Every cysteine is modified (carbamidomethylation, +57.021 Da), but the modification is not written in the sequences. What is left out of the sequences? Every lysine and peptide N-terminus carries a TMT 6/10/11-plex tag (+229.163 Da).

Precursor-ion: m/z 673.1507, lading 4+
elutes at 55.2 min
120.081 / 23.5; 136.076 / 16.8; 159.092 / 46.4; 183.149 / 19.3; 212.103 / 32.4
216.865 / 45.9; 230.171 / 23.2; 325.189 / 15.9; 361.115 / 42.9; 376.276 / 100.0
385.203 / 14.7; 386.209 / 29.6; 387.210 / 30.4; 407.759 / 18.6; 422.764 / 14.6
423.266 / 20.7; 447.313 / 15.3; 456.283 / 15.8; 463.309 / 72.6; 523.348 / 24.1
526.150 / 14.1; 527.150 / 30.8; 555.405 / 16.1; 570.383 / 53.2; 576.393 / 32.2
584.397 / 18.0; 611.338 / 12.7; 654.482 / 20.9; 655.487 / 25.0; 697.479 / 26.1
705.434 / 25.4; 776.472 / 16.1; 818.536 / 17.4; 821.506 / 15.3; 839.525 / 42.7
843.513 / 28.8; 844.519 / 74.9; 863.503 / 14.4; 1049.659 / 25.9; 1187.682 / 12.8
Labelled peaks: 159.09: Imm-W, 230.17: tag ion, 325.19: int PNL, 376.28: y1+, 463.31: y2+, 570.38: b3+, 576.39: y3+, 705.43: y4+, 776.47: y5+, 821.51: b6-H2O+, 839.53: b6+, 863.50: y6+, 1049.66: b8+, 1187.68: y9+
Peptide: NILPATPIWAPVPNLSAELSK (confidence 99%)
Mods: only the fixed ones
Calculated mass: 2688.5620 Da
Precursor mass error: +4.3 ppm
Bonds covered: 10 of 20
Protein match: SEC24 homolog B, COPII coat complex component (Sec24b, A0ABK0LR69)
Position in protein: 548-568
Protein's organism: Rattus norvegicus
Order not shown by the fragments: N1-L3, P4-T6, P7-I8, W9-V12, P13-L15

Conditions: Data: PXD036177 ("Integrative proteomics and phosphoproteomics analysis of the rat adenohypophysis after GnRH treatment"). Sampled organism(s): Rattus norvegicus. Sample conditions: material: adenohypophysis; multiplexed conditions: negative control and GnRH (gonadorelin) treated. Digestion protease: trypsin. Acquisition details: instrument Q Exactive HF, fragmentation HCD.